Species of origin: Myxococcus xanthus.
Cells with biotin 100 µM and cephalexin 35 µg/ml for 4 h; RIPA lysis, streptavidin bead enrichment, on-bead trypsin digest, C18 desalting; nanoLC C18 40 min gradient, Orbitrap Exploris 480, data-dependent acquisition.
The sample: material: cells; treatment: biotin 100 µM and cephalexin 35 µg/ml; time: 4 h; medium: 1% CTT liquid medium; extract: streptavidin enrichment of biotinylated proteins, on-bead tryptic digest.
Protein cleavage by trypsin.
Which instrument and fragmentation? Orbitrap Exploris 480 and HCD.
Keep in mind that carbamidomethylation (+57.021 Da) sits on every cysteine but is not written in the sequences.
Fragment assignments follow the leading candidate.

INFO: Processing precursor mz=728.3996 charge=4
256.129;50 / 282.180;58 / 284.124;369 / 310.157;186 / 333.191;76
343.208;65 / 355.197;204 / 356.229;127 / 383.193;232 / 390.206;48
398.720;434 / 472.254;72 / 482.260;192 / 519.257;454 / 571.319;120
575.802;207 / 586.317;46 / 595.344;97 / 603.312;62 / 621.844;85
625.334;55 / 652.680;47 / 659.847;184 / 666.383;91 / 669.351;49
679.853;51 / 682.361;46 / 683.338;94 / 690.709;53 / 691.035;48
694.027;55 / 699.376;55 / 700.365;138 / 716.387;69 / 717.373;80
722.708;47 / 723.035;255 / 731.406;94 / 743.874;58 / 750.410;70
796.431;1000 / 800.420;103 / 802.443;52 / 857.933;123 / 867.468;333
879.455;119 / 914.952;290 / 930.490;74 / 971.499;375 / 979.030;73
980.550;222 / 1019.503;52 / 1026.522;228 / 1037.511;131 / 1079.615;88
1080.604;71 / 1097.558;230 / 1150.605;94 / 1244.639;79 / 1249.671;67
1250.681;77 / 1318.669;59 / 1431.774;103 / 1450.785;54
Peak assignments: 343.208 -> y3; 472.254 -> y4; 571.319 -> y5; 699.376 -> y6; 796.431 -> y7; 398.720 -> y7++; 867.468 -> y8; 980.550 -> y9; 1079.615 -> y10; 731.406 -> y14++; 256.129 -> b3; 355.197 -> b4; 683.338 -> b7; 1037.511 -> b8; 519.257 -> b8++; 1150.605 -> b9; 575.802 -> b9++; 1249.671 -> b10; 625.334 -> b10++; 390.206 -> y7-NH3++; 482.260 -> y9-NH3++; 1019.503 -> b8-H2O; 1318.669 -> b11-H2O; 659.847 -> b11-H2O++; 1431.774 -> b12-H2O; 716.387 -> b12-H2O++; 282.180 -> internal IPA; 284.124 -> internal PAD; 383.193 -> internal PADV; 595.344 -> internal PADVVL; 1250.681 -> b10 M+1
Leading candidate: SPAVQAEK[Biotin]LVSIPADVVLAPQVEAPR
Conf.: 0.90
Competing matches: none in contention
Modifications: biotinylation on K8 | Error: +0.3 ppm | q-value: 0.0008 | Protein match: Phosphoribosyl transferase (HNV28_31810, A0A7Y4IP55) | Residues: 40-65 | Neutral mass: 2909.569 Da